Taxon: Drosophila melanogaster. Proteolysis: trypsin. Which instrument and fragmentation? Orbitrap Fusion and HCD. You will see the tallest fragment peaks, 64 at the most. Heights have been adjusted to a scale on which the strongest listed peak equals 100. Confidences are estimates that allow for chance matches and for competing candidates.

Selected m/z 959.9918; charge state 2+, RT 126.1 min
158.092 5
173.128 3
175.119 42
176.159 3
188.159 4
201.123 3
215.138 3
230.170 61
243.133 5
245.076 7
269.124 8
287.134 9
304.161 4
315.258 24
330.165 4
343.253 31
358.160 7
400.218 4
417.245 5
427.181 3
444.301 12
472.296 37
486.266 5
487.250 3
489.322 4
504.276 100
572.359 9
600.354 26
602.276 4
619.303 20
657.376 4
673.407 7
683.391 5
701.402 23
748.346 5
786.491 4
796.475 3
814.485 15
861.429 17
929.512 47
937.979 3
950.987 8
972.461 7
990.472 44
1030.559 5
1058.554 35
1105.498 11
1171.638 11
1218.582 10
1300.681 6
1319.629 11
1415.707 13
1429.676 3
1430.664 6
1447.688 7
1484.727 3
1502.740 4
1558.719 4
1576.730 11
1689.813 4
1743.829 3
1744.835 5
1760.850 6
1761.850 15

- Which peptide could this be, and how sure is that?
  (tmt)-LEQTLDELEDSLER
Probability: 0.99

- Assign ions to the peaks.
  175.119 y1; 304.161 y2; 417.245 y3; 504.276 y4; 619.303 y5; 748.346 y6; 861.429 y7; 990.472 y8; 1105.498 y9; 1218.582 y10; 1319.629 y11; 1447.688 y12; 1576.730 y13; 343.253 b1; 472.296 b2; 600.354 b3; 701.402 b4; 814.485 b5; 929.512 b6; 1058.554 b7; 1171.638 b8; 1300.681 b9; 1415.707 b10; 1502.740 b11; 158.092 y1-NH3; 287.134 y2-NH3; 400.218 y3-NH3; 486.266 y4-H2O; 487.250 y4-NH3; 602.276 y5-NH3; 972.461 y8-H2O; 1429.676 y12-H2O; 1430.664 y12-NH3; 1558.719 y13-H2O; 683.391 b4-H2O; 796.475 b5-H2O; 1484.727 b11-H2O; 315.258 a1; 444.301 a2; 572.359 a3; 673.407 a4; 786.491 a5; 1030.559 a7; 950.987 precursor-H2O²⁺; 173.128 internal SL-CO; 201.123 internal SL; 215.138 internal TL; 243.133 internal EL; 245.076 internal DE; 330.165 internal TLD; 358.160 internal LDE; 230.170 cleaved tag

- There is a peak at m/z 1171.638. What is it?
  The ion b8 accounts for m/z 1171.638: the first 8 residues (LEQTLDEL), charge 1+.